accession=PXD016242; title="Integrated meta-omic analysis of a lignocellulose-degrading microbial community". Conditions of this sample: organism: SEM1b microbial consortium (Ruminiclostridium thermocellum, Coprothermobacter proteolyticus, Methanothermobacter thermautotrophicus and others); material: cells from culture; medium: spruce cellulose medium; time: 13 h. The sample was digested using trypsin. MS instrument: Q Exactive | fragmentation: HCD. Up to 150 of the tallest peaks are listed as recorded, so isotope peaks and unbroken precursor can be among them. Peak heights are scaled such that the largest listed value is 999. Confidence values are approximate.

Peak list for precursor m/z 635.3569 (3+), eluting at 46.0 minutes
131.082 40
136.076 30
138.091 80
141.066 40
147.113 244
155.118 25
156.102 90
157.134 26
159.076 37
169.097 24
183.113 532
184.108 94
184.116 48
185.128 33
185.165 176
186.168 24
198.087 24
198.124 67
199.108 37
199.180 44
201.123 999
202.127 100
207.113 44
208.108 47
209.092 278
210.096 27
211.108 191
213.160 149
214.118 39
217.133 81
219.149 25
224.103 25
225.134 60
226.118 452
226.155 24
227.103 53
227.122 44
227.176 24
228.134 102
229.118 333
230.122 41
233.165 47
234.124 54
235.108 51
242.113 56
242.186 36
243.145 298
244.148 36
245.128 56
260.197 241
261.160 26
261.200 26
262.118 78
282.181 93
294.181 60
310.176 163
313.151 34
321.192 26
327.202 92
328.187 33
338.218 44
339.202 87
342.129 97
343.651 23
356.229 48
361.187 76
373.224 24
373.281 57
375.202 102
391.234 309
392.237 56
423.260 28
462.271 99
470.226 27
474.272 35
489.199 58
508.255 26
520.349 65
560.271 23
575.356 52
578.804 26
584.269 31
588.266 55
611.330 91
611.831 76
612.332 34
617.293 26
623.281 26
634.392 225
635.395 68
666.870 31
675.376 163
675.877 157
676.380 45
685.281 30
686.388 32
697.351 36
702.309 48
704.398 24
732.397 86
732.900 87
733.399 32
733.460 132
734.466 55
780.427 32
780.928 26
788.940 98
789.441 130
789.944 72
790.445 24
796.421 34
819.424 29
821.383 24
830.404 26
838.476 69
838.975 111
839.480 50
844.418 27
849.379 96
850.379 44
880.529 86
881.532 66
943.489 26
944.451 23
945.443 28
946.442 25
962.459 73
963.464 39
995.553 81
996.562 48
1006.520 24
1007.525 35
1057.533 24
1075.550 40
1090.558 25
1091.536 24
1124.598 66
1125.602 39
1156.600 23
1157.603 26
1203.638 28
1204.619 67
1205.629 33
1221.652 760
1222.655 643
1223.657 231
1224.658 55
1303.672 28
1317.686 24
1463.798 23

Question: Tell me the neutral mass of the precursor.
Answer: The calculation (m/z − 1.00728) × 3 returns 1903.049 Da.

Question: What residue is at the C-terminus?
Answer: Lysine, written K.

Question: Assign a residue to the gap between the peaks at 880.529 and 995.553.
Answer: Between the peaks lies a gap of 115.024, matching aspartate (D), for which the residue mass is 115.027.

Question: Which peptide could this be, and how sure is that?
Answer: EVVLNKPEDFVNFIIK
Estimated confidence: 0.99

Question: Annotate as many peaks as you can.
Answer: 201.123 a2, 1221.652 y10, 1222.655 y10 iso1, 229.118 b2, 243.145 NK internal, 209.092 PE-H2O internal, 147.113 y1, 260.197 y2, 1223.657 y10 iso2, 211.108 b2-H2O, 185.165 VL-CO internal, 310.176 b3-H2O, 675.376 y11^2+, 675.877 y11^2+ iso1, 213.160 VL internal, 733.460 y6, 789.441 y13^2+ iso1, 838.975 y14^2+ iso1, 375.202 NFI internal, 228.134 LN internal, 202.127 a2 iso1, 788.940 y13^2+, 342.129 PED internal, 327.202 VLN internal, 611.330 y10^2+, 732.900 y12^2+ iso1, 732.397 y12^2+, 880.529 y7, 995.553 y8, 262.118 NF internal, 361.187 FVN internal, 611.831 y10^2+ iso1, 789.944 y13^2+ iso2, 838.476 y14^2+, 1204.619 y10-NH3, 1124.598 y9, 881.532 y7 iso1, 520.349 y4, 489.199 PEDF internal, 373.281 y3, 734.466 y6 iso1, 588.266 PEDFV internal, 1224.658 y10 iso3, 234.124 NF-CO internal, 227.103 PE internal, 839.480 y14^2+ iso2, 996.562 y8 iso1, 702.309 PEDFVN internal, 356.229 LNK internal, 233.165 FI-CO internal, 676.380 y11^2+ iso2, 199.180 II-CO internal, 230.122 b2 iso1, 214.118 VN internal, 1125.602 y9 iso1, 199.108 PE-CO internal, 244.148 NK internal iso1, 242.186 y2-H2O, 474.272 VNFI internal, 612.332 y10^2+ iso2, 1205.629 y10-NH3 iso1, 328.187 b3, 733.399 y12^2+ iso2, 780.427 y13-NH3^2+, 1203.638 y10-H2O, 423.260 b4-H2O, 470.226 KPED internal, 210.096 PE-H2O internal iso1, 780.928 y13-NH3^2+ iso1, 508.255 FVNF internal, 261.160 FI internal, 261.200 y2 iso1, 226.155 KP internal, 1006.520 b9-H2O, 186.168 VL-CO internal iso1, 790.445 y13^2+ iso3, 227.176 II internal, 1463.798 y12